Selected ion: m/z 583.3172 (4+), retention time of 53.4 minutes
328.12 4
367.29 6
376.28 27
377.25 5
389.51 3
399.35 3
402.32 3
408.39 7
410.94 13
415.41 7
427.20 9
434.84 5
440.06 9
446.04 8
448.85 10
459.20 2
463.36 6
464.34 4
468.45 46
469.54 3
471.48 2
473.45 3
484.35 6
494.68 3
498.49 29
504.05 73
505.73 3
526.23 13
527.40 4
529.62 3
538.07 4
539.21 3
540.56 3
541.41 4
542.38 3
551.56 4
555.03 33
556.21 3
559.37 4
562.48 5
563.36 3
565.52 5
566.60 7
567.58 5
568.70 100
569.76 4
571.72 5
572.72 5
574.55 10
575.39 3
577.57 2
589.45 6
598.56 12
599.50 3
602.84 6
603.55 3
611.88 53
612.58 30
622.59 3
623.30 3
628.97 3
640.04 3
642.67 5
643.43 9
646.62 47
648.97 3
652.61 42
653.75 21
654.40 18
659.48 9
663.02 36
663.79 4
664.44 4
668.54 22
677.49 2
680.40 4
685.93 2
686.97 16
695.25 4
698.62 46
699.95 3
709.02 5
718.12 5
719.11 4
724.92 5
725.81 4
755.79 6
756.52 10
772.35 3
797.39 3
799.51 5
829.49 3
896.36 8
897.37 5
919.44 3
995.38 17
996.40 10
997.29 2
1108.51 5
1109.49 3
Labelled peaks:
376.28,y1+ +K(tmt)
410.94,y3++ +SK(tmt)
468.45,y4++ +D
504.05,y5++ +A
568.70,y6++ +E
611.88,y7++ +S
668.54,y8++ +L
797.39,b5+
896.36,b6+ +V
448.85,b6++
995.38,b7+ +V
498.49,b7++
1108.51,b8+ +L
555.03,b8++
598.56,b9++ +S
663.02,b10++ +E
698.62,b11++ +A
652.61,b14+++ +DSK(tmt)
659.48,y8-H2O++
377.25,y1+ M+1
897.37,b6+ M+1
996.40,b7+ M+1
1109.49,b8+ M+1
Shortlist:
- C(nem)HHFFVVLSEADSK(tmt)K(tmt)	0.99
Mods: N-ethylmaleimide on C1, a TMT 6/10/11-plex tag on K14 and a TMT 6/10/11-plex tag on K15
Error: +4.4 ppm
From protein: ATP-dependent clpX-like chaperone, mitochondrial (Clpx, Q9JHS4)
Position in protein: 131-145
Precursor neutral mass: 2329.240 Da
Order not shown by the fragments: C1-F5, S13-K14

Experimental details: This sample is of Mus musculus origin. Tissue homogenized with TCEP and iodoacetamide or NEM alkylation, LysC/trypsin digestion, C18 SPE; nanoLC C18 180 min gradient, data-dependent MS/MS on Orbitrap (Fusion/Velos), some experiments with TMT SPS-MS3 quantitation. Peptides were generated by digestion with trypsin. Data were collected with CID fragmentation on LTQ Orbitrap Velos. Expect fragment mass errors of up to 0.5 m/z.